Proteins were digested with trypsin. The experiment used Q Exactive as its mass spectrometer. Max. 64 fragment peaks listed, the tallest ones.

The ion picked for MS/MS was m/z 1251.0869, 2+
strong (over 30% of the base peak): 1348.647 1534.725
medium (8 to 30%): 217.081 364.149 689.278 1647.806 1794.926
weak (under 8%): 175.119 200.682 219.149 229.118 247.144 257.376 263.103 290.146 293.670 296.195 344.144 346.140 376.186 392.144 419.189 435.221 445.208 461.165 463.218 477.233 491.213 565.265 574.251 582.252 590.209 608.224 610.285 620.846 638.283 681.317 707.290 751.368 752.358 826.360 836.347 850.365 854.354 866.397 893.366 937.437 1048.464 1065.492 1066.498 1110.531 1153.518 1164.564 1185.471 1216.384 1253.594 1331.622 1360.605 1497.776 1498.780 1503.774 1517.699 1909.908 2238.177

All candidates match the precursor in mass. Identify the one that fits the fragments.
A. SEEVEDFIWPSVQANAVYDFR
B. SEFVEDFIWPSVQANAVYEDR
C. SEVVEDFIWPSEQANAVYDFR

Candidate B.

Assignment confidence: very strong, 99%
Assignments: y1 175.12, b2 217.08, FV-CO internal 219.15, VE internal 229.12, FV internal 247.14, DF internal 263.10, y2 290.15, VED internal 344.14, b3-H2O 346.14, b3 364.15, EFV internal 376.19, EDF internal 392.14, y3 419.19, a4 435.22, b4-H2O 445.21, b4 463.22, FVED internal 491.21, b5-H2O 574.25, y4 582.25, y5 681.32, b6-H2O 689.28, b6 707.29, y6 752.36, a7 826.36, b7-H2O 836.35, b7 854.35, y7 866.40, y8 937.44, y9-NH3 1048.46, y9 1065.49, y9 M+1 1066.50, b9 1153.52, y10 1164.56, y12-NH3 1331.62, y12 1348.65, y13-NH3 1517.70, y13 1534.73, y14 1647.81, y16 1909.91